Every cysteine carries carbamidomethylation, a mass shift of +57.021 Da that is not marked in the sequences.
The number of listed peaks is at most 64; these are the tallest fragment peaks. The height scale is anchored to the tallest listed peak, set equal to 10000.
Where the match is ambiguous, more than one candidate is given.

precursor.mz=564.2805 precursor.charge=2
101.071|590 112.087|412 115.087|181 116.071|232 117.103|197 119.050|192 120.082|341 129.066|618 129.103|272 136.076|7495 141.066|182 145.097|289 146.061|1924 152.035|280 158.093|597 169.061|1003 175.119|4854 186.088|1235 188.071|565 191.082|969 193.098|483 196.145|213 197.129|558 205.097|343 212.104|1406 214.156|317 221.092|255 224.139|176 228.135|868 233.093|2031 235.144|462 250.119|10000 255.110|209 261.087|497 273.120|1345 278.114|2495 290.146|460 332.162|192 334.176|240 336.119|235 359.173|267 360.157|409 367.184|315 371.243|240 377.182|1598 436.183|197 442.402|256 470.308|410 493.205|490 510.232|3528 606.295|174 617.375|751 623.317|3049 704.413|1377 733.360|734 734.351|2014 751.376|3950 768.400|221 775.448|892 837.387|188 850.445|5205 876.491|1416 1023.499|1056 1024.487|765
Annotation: 101.071: immonium Q, 112.087: immonium R-NH3, 136.076: immonium Y, 158.093: y1-NH3, 175.119: y1, 193.098: int(GY-CO), 221.092: int(GY), 228.135: int(VQ), 250.119: a2, 261.087: b2-NH3, 273.120: y2-NH3, 278.114: b2, 290.146: y2, 334.176: int(LGY), 336.119: int(GYD), 359.173: b3-H2O, 360.157: b3-NH3, 367.184: y6-H2O²⁺, 377.182: b3, 436.183: y3-NH3, 493.205: y4-NH3, 510.232: y4, 606.295: y5-NH3, 623.317: y5, 733.360: y6-H2O, 734.351: y6-NH3, 751.376: y6, 850.445: y7
Peptide call: NYVQLGYDR, near certain, 99%
Formula: C50H74N14O16
Calculated mass: 1126.5407 Da
Precursor mass error: +5.1 ppm
Intensity explained: 71%
Bond coverage: 6 of 8
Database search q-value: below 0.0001
Observed mass: 1126.546 Da

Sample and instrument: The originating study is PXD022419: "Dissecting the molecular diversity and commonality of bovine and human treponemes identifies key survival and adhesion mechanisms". The peptides come from proteins digested with trypsin. Data acquired on Q Exactive.